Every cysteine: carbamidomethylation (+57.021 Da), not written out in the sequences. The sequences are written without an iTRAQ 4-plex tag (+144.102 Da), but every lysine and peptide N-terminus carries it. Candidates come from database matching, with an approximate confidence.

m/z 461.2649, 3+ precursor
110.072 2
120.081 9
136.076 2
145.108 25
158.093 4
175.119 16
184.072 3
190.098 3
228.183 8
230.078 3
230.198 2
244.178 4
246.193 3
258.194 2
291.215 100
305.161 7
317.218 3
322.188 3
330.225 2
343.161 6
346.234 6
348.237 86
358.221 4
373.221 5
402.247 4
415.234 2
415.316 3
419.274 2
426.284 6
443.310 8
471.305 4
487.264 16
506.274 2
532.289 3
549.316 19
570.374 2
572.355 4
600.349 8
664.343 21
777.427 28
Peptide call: VTDFGLSVQK (confidence 90%)
Molecular formula: C57[13C]6H104N14[15N]2O18 | Calculated monoisotopic mass: 1380.7857 Da | Precursor mass error: -9.2 ppm | Intensity explained: 44% | Cleavages seen: 5 of 9 | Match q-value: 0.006 | Protein: Serine/threonine-protein kinase 33 (Stk33, Q924X7) | Position in protein: 258-267 | Residues the ladder does not order: T2-G5, S7-V8
Identified fragments:
291.215 y1
777.427 b6
145.108 whole tag
664.343 b5
120.081 F immonium
402.247 y2-NH3
244.178 b1
419.274 y2

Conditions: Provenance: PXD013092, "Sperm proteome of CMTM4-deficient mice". Material from Mus musculus was analysed. The sample: material: sperm; itraq mix: Cmtm4 knockout and wild type. The proteins were cleaved with trypsin. MS used: Q Exactive.